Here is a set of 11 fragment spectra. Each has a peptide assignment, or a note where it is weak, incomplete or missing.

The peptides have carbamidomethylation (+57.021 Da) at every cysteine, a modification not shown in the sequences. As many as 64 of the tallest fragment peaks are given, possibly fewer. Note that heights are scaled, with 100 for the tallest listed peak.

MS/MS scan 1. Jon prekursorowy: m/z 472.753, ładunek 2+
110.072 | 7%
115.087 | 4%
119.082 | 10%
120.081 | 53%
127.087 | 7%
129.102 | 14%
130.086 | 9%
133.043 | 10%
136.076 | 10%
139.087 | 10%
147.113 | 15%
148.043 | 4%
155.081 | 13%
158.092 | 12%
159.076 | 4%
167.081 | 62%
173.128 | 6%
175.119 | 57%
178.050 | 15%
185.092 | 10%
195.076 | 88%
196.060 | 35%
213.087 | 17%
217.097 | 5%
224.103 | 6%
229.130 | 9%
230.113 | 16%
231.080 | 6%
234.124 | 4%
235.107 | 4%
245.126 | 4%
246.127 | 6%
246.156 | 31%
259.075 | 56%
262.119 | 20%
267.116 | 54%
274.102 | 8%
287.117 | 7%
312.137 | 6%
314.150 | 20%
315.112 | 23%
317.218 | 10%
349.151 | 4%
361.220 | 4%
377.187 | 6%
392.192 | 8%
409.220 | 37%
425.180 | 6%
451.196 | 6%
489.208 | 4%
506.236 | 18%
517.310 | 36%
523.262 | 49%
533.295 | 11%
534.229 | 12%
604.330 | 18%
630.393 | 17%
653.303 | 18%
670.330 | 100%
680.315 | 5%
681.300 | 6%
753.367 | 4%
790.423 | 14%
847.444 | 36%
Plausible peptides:
  PGCIGVVSR (prob. 99%)
Formula: C39H69N13O12S
Peak labels: a2 127.087, imm(C(cam)) 133.043, b2 155.081, y1-NH3 158.092, y1 175.119, y2-NH3 245.126, a3 287.117, b3 315.112, y3 361.220, y5 517.310, y6 630.393, y7 790.423, y8 847.444

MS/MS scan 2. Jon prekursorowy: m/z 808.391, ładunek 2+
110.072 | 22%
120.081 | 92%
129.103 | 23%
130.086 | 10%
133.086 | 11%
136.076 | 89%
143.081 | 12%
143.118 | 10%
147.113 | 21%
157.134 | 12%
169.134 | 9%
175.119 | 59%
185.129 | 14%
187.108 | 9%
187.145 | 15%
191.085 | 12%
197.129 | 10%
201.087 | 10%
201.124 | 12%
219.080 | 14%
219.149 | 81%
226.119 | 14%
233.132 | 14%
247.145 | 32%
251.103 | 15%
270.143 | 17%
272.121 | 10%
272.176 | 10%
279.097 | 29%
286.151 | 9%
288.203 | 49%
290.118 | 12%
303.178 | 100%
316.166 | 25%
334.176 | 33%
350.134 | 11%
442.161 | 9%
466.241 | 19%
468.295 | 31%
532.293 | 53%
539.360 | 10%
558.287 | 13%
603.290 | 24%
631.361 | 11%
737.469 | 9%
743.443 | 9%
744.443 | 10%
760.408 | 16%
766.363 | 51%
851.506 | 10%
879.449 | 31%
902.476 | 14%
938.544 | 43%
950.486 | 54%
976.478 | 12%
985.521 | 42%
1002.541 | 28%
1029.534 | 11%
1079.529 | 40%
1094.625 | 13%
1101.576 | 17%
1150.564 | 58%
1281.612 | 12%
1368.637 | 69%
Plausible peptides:
  FVSMAEAIYHYQR with an M+1 precursor (prob. 99%)
Formula: C74H107N19O20S
Peak labels: imm(H) 110.072, imm(F) 120.081, imm(Y) 136.076, int(AI-CO) 157.134, y1 175.119, int(AI) 185.129, int(VS) 187.108, int(SM-CO) 191.085, int(AE) 201.087, int(SM) 219.080, a2 219.149, b2 247.145, y2-NH3 286.151, int(SMA) 290.118, y2 303.178, b3-H2O 316.166, b3 334.176, y3 466.241, y5 766.363, y6 879.449, y7 950.486, y8 1079.529, y9 1150.564, y10 1281.612, y11 1368.637

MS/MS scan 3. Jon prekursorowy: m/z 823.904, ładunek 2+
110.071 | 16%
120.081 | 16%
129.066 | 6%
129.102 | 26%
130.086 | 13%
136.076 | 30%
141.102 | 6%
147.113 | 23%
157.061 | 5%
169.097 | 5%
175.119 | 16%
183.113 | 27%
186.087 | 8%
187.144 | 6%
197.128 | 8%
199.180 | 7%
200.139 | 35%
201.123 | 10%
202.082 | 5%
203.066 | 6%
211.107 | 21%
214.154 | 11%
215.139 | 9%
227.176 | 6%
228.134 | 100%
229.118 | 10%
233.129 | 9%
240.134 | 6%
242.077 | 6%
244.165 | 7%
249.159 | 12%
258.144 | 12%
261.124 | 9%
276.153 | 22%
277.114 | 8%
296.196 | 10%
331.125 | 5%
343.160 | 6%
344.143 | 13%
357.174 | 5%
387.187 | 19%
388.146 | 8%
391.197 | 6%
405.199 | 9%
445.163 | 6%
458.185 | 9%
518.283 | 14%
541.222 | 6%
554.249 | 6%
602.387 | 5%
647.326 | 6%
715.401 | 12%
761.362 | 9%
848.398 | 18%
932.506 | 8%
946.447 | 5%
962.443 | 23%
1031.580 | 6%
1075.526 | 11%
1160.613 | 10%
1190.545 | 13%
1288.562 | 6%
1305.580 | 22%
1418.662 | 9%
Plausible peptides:
  INIDDLNSNEIEEK with an M+1 precursor (prob. 99%)
Formula: C68H112N18O29
Peak labels: y1-H2O 129.102, y1-NH3 130.086, y1 147.113, a2 200.139, int(ID-CO) 201.123, int(NS) 202.082, b2-NH3 211.107, b2 228.134, int(ID) 229.118, y2-H2O 258.144, y2 276.153, int(SNE) 331.125, int(NID) 343.160, int(IDD) 344.143, int(NEI) 357.174, y3-H2O 387.187, y3 405.199, int(NIDD) 458.185, y4 518.283, b5-NH3 554.249, y5 647.326, y6 761.362, y7 848.398, y8 962.443, y9 1075.526, y10 1190.545, y11-NH3 1288.562, y11 1305.580, y12 1418.662

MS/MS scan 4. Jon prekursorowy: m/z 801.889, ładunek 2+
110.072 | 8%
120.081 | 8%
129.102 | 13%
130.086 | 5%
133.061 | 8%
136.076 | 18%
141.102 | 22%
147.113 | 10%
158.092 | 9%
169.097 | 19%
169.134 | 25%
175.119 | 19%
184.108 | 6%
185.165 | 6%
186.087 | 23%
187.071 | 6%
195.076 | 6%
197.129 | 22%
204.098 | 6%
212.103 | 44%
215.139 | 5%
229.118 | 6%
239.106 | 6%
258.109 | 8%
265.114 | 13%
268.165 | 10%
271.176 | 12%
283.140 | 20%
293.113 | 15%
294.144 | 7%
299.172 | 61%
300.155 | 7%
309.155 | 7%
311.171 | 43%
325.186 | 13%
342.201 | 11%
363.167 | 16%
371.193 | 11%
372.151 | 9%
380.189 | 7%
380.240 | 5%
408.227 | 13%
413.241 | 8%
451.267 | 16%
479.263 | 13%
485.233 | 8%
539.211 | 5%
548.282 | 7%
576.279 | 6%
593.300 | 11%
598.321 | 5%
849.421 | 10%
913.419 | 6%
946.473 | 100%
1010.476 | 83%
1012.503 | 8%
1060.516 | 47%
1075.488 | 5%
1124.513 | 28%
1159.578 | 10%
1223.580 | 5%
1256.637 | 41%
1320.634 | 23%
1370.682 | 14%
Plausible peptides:
  APNPVNPGTW[Trp->Kynurenin]SGM[Oxidation]VR (prob. 80%)
  none of these (prob. 20%)
Peak labels: a2 141.102, y1-NH3 158.092, b2 169.097, y1 175.119, b3 283.140, int(PNP) 309.155, int(NPV) 311.171, b4-NH3 363.167, b4 380.189, int(PNPV) 408.227, a5 451.267, b5 479.263, b6-NH3 576.279, b6 593.300, y8-CH4SO 849.421, y8 913.419, y9-CH4SO 946.473, y9 1010.476, y10-CH4SO 1060.516, y10 1124.513, y11-CH4SO 1159.578, y11 1223.580, y12-CH4SO 1256.637, y12 1320.634, y13-CH4SO 1370.682

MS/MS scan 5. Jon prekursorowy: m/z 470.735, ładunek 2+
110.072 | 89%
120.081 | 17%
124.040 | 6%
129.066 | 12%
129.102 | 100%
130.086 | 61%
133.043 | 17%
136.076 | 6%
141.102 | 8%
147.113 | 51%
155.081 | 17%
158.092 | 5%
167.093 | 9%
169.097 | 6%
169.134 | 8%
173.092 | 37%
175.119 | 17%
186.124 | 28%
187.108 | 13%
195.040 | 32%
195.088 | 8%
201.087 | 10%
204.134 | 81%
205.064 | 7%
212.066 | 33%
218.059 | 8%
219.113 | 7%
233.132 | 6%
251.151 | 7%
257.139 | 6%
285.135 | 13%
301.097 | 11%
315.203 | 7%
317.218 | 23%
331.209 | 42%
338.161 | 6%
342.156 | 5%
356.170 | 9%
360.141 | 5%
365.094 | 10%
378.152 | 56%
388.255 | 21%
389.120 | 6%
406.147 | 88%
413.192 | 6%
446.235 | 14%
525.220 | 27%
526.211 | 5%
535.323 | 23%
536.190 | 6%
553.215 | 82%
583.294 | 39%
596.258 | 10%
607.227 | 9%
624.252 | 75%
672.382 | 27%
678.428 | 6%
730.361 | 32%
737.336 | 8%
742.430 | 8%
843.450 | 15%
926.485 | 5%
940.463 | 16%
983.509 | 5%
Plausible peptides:
  N[Ammonia-loss]NGHFALGK (prob. 70%)
  NN[Ammonia-loss]GHFALGK (prob. 5%)
  none of these (prob. 25%)
Localization is not certain.
Peak labels, assuming the first: imm(H) 110.072, imm(F) 120.081, y1-H2O 129.102, y1-NH3 130.086, y1 147.113, int(GH-CO) 167.093, y2-H2O 186.124, y2-NH3 187.108, b2-NH3 195.040, int(GH) 195.088, y2 204.134, b2 212.066, int(FA) 219.113, int(HF-CO) 257.139, int(HF) 285.135, y3 317.218, int(GHF) 342.156, int(HFA) 356.170, a4 378.152, y4 388.255, b4-NH3 389.120, b4 406.147, int(GHFA) 413.192, a5 525.220, y5 535.323, b5-NH3 536.190, b5 553.215, a6 596.258, b6-NH3 607.227, b6 624.252, y6 672.382, b7 737.336, y8 843.450, precursor 940.463

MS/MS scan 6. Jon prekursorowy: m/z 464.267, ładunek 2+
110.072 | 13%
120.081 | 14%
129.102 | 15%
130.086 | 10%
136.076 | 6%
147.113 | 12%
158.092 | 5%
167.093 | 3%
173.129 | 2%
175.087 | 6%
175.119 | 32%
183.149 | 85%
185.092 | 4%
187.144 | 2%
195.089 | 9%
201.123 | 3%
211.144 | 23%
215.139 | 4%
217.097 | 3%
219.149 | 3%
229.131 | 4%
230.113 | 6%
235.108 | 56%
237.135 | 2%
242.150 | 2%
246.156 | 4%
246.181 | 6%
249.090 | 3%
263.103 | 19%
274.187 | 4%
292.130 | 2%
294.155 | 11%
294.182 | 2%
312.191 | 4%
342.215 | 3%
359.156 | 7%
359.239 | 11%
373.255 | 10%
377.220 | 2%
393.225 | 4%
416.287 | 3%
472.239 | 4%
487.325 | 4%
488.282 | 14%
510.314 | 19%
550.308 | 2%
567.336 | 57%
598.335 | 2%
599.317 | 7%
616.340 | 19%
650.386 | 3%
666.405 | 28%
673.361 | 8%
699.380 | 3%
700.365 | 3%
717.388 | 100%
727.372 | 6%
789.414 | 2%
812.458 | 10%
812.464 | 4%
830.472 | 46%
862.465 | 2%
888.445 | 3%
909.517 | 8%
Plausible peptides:
  PLTQELAR (prob. 99%)
Formula: C40H70N12O13
Peak labels: y1-NH3 158.092, y1 175.119, a2 183.149, int(LT-CO) 187.144, b2 211.144, int(LT) 215.139, y2-NH3 229.131, int(TQ) 230.113, y2 246.156, b3-H2O 294.182, b3 312.191, y3-NH3 342.215, int(TQE) 359.156, y3 359.239, int(LTQE) 472.239, y4 488.282, y5-H2O 598.335, y5-NH3 599.317, y5 616.340, y6-H2O 699.380, y6-NH3 700.365, y6 717.388, y7-H2O 812.464, y7 830.472

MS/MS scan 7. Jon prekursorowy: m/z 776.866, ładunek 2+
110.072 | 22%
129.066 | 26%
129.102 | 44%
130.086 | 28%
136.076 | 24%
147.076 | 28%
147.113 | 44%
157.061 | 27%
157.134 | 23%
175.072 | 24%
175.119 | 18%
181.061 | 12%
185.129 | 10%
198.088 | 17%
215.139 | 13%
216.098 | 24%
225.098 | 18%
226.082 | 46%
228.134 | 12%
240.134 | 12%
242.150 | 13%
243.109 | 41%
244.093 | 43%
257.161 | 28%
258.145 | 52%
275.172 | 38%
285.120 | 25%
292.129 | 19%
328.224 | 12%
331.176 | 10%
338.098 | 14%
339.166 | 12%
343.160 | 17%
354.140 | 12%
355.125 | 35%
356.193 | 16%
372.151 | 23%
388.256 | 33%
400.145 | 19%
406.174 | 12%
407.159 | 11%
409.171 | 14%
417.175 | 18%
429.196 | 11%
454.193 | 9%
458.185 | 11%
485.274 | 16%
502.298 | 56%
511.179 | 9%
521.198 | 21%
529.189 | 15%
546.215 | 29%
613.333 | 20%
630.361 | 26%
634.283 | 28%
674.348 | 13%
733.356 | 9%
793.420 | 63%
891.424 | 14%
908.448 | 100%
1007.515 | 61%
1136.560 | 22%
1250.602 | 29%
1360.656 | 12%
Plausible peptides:
  SSQNEVDYQNLQK (prob. 99%)
Formula: C64H101N19O26
Peak labels: y1-H2O 129.102, y1-NH3 130.086, imm(Y) 136.076, a2 147.076, y1 147.113, b2-H2O 157.061, b2 175.072, int(SQ-H2O) 198.088, int(SQ) 216.098, int(NE-H2O) 226.082, int(NL) 228.134, int(LQ) 242.150, int(QN) 243.109, int(NE) 244.093, y2-H2O 257.161, y2-NH3 258.145, y2 275.172, b3-H2O 285.120, int(YQ) 292.129, int(NEV) 343.160, int(QNE-H2O) 354.140, int(QNL) 356.193, int(QNE) 372.151, y3 388.256, b4-NH3 400.145, int(YQN) 406.174, int(DYQ) 407.159, b4 417.175, int(NEVD) 458.185, y4-NH3 485.274, y4 502.298, int(DYQN) 521.198, b5-NH3 529.189, b5 546.215, y5-NH3 613.333, y5 630.361, y12^2 733.356, y6 793.420, y7-NH3 891.424, y7 908.448, y8 1007.515, y9 1136.560, y10 1250.602, y11-H2O 1360.656

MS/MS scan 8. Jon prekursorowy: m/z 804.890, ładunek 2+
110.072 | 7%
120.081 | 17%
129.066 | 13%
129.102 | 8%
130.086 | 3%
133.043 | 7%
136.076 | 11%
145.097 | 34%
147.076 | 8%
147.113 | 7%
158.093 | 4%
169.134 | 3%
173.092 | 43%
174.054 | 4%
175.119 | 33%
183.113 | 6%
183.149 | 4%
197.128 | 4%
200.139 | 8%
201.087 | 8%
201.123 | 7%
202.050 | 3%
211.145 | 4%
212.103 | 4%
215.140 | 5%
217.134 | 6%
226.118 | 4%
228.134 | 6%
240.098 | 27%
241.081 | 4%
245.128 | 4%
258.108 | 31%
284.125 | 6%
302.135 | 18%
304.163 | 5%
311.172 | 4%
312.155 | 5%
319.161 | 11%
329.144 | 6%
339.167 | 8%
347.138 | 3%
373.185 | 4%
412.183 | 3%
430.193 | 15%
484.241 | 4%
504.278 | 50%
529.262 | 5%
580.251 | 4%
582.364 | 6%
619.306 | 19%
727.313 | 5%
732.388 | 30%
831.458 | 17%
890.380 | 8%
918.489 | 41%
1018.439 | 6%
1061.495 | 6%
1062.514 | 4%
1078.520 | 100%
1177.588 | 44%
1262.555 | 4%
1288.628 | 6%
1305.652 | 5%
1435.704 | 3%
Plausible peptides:
  TAEQVCSVLDSLER with an M+2 precursor (prob. 99%)
Formula: C65H111N19O26S
Peak labels: imm(C(cam)) 133.043, a2 145.097, y1-NH3 158.093, b2 173.092, y1 175.119, int(SL-H2O) 183.113, int(QV-CO) 200.139, int(AE) 201.087, int(SL) 201.123, int(QV) 228.134, int(EQ-H2O) 240.098, int(EQ) 258.108, b3-H2O 284.125, b3 302.135, y2 304.163, int(AEQ) 329.144, int(VCS) 347.138, b4-H2O 412.183, b4 430.193, y4 504.278, b5 529.262, y5 619.306, y6 732.388, y7 831.458, y8 918.489, y9-NH3 1061.495, y9 1078.520, y10 1177.588, y11-NH3 1288.628, y11 1305.652

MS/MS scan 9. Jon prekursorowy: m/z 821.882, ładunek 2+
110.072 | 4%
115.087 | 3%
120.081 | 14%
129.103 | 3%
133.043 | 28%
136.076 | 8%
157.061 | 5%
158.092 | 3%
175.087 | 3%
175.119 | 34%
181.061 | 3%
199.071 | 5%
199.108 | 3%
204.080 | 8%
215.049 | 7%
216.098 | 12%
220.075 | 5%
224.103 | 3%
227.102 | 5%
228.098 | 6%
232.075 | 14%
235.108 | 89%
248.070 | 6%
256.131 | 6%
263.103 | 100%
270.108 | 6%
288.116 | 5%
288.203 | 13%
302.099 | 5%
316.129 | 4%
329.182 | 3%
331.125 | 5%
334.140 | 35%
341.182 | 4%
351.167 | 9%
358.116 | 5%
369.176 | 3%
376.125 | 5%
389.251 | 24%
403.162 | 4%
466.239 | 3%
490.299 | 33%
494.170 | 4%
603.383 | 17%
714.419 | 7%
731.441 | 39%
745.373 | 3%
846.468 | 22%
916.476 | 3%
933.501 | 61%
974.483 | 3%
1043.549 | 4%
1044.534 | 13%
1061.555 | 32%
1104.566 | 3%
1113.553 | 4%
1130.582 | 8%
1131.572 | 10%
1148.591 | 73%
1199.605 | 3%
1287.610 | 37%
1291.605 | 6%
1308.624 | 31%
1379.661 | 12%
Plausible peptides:
  DFACSQSDQLTTLR with an M+1 precursor (prob. 99%)
Formula: C67H108N20O26S
Peak labels: imm(F) 120.081, imm(C(cam)) 133.043, y1-NH3 158.092, y1 175.119, int(AC-CO) 204.080, int(SQ) 216.098, int(CS-CO) 220.075, int(AC) 232.075, a2 235.108, int(CS) 248.070, b2 263.103, y2 288.203, b3-H2O 316.129, int(QSD) 331.125, b3 334.140, y3 389.251, y4 490.299, b4 494.170, y5 603.383, y6-NH3 714.419, y6 731.441, y7 846.468, y8-NH3 916.476, y8 933.501, y9-H2O 1043.549, y9-NH3 1044.534, y9 1061.555, y10-H2O 1130.582, y10-NH3 1131.572, y10 1148.591, y11-NH3 1291.605, y11 1308.624, y12 1379.661

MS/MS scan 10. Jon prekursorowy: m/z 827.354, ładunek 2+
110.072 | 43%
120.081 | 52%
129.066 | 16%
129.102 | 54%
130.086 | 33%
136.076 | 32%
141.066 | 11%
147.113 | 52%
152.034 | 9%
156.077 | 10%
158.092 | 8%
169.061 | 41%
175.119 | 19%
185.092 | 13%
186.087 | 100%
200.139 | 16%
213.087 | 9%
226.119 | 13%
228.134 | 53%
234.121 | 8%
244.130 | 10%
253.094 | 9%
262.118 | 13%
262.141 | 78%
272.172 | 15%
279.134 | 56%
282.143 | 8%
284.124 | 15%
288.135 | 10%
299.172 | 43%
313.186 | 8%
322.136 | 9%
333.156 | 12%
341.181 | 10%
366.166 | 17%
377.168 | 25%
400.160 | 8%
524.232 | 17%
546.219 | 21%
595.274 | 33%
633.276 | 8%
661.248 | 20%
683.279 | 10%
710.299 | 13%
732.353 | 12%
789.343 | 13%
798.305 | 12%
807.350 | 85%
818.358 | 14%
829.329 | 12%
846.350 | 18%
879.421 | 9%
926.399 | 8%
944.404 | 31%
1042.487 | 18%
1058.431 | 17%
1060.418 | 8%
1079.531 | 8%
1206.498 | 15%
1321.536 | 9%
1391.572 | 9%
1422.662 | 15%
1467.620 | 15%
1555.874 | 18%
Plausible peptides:
  GQFNFDHPDAFDDK with an M+1 precursor (prob. 99%)
Formula: C74H97N19O25
Peak labels: imm(H) 110.072, imm(F) 120.081, y1-H2O 129.102, y1-NH3 130.086, y1 147.113, a2 158.092, b2-NH3 169.061, int(PD-CO) 185.092, b2 186.087, int(PD) 213.087, y2-H2O 244.130, int(DH) 253.094, int(FN) 262.118, y2 262.141, int(PDA) 284.124, b3 333.156, y3 377.168, int(FDH) 400.160, y4 524.232, int(PDAFD) 546.219, y5 595.274, int(PDAFDD) 661.248, y6 710.299, y7-H2O 789.343, y7 807.350, a7 818.358, b7-NH3 829.329, b7 846.350, y8-H2O 926.399, y8 944.404, b9 1058.431, y10 1206.498, b12 1391.572, y12 1467.620

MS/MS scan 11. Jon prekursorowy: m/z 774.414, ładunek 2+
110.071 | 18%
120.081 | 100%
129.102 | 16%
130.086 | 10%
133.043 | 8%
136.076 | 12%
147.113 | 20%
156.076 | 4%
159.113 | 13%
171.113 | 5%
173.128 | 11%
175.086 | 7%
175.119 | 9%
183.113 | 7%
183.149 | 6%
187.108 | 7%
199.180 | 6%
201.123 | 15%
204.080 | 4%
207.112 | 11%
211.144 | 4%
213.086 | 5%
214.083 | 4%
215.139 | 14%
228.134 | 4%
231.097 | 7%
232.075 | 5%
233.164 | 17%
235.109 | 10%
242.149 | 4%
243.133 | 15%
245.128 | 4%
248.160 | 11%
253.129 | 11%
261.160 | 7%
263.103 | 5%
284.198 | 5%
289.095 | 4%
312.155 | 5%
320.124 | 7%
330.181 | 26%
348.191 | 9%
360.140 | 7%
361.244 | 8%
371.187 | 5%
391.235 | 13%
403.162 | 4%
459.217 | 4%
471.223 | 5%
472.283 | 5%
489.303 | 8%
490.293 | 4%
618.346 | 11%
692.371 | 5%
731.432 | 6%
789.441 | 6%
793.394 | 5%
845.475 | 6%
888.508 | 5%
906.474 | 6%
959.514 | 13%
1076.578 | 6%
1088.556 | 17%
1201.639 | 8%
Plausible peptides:
  SVTEELVAVETEIK with an M+1 precursor (prob. 60%)
  none of these (prob. 40%)
Peak labels: y1-H2O 129.102, y1-NH3 130.086, y1 147.113, a2 159.113, b2 187.108, y4-H2O 472.283, y4 490.293, y7 789.441, y8 888.508

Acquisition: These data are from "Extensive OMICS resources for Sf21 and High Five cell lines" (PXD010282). Organisms in this study: Spodoptera frugiperda and Trichoplusia ni. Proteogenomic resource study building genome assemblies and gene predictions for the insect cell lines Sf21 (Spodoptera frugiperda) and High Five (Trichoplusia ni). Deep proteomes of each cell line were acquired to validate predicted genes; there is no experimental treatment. Digested with trypsin. Charge deconvolution was applied to those fragments whose charge was readable.